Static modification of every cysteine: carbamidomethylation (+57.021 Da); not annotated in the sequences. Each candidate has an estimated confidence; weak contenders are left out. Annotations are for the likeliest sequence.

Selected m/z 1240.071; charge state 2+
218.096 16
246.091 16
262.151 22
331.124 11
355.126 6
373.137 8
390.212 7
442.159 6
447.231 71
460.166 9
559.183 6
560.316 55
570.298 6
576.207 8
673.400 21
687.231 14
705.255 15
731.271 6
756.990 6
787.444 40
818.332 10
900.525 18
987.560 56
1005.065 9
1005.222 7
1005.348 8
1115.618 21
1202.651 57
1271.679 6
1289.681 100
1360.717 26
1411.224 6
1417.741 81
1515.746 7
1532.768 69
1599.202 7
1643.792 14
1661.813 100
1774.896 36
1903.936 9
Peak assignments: 1661.813 is y16, 1289.681 is y12, 1417.741 is y14, 447.231 is y4, 1532.768 is y15, 1202.651 is y11, 987.560 is y9, 560.316 is y5, 787.444 is y7, 1774.896 is y17, 1360.717 is y13, 262.151 is y2, 1115.618 is y10, 673.400 is y6, 900.525 is y8, 246.091 is b2, 218.096 is a2, 705.255 is b6, 1643.792 is y16-18, 331.124 is SQD internal, 818.332 is b7, 460.166 is SQDE internal, 1903.936 is y18, 373.137 is QDE internal, 576.207 is b5, 1515.746 is y15-17, 390.212 is y3, 1271.679 is y12-18, 559.183 is b5-17, 355.126 is QDE-18 internal
Best candidate: NMSQDEIEDGASSQSLNILGQSR
ID confidence: very strong, 99%
Elemental formula: C98H163N31O42S
Theoretical neutral mass: 2478.1293 Da
Intensity explained: 92%
Bonds covered: 18 of 22
Protein match: IMP-specific 5'-nucleotidase 1 (ISN1, Q99312)
Taxon: Saccharomyces cerevisiae

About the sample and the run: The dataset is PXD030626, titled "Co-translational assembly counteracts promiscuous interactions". This one is from Saccharomyces cerevisiae. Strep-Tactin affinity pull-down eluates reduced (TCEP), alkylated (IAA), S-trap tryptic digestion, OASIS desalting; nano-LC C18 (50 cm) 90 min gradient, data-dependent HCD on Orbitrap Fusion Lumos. The sample: material: affinity pull-down eluate. Proteolysis: trypsin. Source instrument: Orbitrap Fusion Lumos. Peaks come from MaxQuant's processed lists, in which most multiply charged fragments are given as 1+.